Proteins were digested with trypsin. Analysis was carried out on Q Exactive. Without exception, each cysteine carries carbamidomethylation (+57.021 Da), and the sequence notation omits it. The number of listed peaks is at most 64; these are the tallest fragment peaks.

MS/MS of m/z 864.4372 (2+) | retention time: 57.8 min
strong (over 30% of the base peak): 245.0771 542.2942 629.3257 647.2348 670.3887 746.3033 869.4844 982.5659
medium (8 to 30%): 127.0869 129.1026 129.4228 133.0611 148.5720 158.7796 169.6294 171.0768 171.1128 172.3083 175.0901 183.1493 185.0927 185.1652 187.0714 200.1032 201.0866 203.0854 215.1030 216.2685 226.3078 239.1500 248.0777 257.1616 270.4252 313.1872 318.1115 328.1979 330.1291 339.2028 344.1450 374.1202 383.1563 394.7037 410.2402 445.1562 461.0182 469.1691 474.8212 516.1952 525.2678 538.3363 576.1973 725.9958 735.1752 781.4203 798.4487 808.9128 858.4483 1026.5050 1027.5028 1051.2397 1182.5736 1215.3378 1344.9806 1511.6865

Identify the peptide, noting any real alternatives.
AMDEEAVIAQKPLQAN (99%)

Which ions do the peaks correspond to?
133.0611,y1
175.0901,a2
187.0714,y2-NH3
203.0854,b2
313.1872,internal IAQ
318.1115,b3
328.1979,internal AQK
330.1291,internal EEA
339.2028,internal PLQ
374.1202,internal DEE
410.2402,internal PLQA
445.1562,internal DEEA
525.2678,y5-NH3
542.2942,y5
576.1973,b5
647.2348,b6
670.3887,y6
746.3033,b7
781.4203,y7-NH3
798.4487,y7
869.4844,y8
982.5659,y9

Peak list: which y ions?
y1, y5, y6, y7, y8 and y9.